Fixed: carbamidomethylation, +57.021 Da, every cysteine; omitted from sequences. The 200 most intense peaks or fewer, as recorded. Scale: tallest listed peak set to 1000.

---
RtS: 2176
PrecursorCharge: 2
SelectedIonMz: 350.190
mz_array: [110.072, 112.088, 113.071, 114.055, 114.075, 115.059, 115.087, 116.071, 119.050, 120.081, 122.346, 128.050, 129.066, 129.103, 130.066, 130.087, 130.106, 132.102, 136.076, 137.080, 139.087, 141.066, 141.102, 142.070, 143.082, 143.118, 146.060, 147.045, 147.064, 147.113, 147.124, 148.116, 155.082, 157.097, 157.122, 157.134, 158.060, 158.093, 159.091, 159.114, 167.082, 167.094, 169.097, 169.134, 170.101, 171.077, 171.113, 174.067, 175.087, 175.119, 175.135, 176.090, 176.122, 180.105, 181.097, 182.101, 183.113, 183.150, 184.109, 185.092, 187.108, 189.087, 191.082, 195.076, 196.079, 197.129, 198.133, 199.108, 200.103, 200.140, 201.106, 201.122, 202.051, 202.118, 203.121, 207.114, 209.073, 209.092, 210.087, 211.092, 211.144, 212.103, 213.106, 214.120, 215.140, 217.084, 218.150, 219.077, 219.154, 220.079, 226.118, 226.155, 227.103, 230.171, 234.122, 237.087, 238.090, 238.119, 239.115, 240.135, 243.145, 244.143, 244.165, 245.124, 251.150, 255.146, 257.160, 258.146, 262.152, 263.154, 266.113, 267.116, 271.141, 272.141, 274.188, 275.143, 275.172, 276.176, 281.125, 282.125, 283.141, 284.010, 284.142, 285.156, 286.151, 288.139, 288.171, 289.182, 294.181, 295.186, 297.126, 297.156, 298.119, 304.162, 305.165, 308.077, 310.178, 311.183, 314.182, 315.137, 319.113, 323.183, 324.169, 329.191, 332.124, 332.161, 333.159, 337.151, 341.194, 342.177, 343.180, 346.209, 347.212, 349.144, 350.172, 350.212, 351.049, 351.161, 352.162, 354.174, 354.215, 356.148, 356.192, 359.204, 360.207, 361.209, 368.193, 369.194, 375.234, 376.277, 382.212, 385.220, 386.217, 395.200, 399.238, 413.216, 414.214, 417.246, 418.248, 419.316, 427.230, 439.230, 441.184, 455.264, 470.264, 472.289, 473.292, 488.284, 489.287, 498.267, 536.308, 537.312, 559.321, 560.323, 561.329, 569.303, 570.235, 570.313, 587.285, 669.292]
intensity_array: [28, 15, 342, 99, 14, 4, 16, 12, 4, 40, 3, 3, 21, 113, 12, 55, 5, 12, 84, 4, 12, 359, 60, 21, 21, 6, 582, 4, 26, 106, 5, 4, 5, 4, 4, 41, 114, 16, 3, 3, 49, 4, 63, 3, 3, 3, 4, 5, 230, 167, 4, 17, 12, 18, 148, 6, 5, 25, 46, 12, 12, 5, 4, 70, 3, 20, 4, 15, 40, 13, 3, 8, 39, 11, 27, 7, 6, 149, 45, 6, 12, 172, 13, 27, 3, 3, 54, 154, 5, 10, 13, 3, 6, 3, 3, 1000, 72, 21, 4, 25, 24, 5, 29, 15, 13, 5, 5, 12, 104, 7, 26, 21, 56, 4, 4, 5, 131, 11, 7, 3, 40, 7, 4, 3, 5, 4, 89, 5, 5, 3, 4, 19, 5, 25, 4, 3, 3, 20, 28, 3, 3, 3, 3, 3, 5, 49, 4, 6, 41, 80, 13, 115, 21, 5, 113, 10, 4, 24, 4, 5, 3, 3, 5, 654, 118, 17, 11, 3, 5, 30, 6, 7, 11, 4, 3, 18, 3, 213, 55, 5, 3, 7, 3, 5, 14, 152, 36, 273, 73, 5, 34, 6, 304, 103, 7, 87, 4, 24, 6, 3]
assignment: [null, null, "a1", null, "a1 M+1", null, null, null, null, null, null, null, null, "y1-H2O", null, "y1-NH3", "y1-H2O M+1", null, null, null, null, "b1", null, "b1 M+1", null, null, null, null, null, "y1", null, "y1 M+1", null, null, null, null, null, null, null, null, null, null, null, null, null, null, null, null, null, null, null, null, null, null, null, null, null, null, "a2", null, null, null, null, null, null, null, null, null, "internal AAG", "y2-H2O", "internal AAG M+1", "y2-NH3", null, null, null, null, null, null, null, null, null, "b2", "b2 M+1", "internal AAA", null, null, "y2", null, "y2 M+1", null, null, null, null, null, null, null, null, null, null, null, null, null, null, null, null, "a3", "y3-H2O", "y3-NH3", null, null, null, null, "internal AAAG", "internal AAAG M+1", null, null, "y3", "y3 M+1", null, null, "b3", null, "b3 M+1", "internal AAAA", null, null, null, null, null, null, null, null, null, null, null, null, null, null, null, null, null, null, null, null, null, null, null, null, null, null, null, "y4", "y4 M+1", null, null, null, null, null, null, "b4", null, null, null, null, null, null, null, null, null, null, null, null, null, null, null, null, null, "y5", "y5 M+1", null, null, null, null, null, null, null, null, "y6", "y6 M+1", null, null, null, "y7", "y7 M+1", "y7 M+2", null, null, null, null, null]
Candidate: [+43.0058]-PAAAAGAK [probable, 90%]
Molecular formula: C29H50N10O10
Explained intensity: 32%
Residues whose order the peaks leave open: none

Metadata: The sample was prepared from Homo sapiens. The sample: strain: HEK293T; material: cells; method: Q Exactive, data-dependent MS/MS. Protease used: trypsin. Fragmented using HCD.